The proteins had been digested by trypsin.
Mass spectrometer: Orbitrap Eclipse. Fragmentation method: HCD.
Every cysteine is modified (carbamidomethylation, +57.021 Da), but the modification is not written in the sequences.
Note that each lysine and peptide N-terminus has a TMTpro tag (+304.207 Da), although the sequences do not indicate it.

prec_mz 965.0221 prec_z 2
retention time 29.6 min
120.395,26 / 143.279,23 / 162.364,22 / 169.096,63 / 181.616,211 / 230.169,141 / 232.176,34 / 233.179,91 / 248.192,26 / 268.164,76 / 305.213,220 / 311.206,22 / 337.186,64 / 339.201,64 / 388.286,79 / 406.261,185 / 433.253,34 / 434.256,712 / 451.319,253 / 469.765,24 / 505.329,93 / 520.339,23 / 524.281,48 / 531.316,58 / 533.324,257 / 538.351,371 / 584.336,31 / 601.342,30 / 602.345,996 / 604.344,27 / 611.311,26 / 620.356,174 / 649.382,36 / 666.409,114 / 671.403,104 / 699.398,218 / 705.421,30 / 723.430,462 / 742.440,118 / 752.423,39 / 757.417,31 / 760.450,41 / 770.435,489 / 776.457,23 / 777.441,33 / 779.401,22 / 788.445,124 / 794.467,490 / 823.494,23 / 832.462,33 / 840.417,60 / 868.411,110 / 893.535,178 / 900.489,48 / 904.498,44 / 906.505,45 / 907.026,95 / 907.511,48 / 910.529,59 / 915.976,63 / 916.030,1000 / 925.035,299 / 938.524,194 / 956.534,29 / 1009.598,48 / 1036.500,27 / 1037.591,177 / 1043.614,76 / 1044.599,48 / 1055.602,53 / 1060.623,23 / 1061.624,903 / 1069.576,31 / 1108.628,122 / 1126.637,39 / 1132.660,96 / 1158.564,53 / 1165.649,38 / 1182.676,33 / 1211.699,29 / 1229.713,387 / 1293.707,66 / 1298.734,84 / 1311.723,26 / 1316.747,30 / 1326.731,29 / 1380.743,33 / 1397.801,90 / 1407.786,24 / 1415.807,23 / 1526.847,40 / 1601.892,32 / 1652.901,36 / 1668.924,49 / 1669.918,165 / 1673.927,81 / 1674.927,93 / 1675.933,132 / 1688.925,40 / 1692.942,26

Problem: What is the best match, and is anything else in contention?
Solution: EVS(ph)PAPAVAGQSK (99%)

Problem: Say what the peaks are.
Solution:
ion	m/z
internal-PA	169.096
internal-PAV	268.164
tag ion	305.213
internal-PAPA	337.186
internal-APAV	339.201
a1	406.261
b1	434.256
y1	451.319
a2	505.329
y2-H2O	520.339
internal-PAVAGQ	524.281
y8^2+	531.316
b2	533.324
y2	538.351
b3-H3PO4	602.345
y3-NH3	649.382
y3	666.409
b4-H3PO4	699.398
y4-H2O	705.421
y4	723.430
b5-H3PO4	770.435
y5-H2O	776.457
y5-NH3	777.441
y5	794.467
a5	840.417
b5	868.411
y6	893.535
p-H3PO4^2+	916.030
b7-H3PO4	938.524
b7	1036.500
b8-H3PO4	1037.591
y8-H2O	1043.614
y8-NH3	1044.599
y8	1061.624
b9-H3PO4	1108.628
y9	1132.660
b10-H3PO4	1165.649
y10-H2O	1211.699
y10	1229.713
b11-H3PO4	1293.707
y11-H3PO4	1298.734
b12-H3PO4	1380.743
y12-H3PO4	1397.801

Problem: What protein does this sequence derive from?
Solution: Signal-induced proliferation-associated 1-like protein 3 (SIPA1L3, O60292), residues 1362 to 1374.

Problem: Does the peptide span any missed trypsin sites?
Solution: No missed cleavages.

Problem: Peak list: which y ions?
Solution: y1, y2, y3, y4, y5, y6, y8, y9 and y10.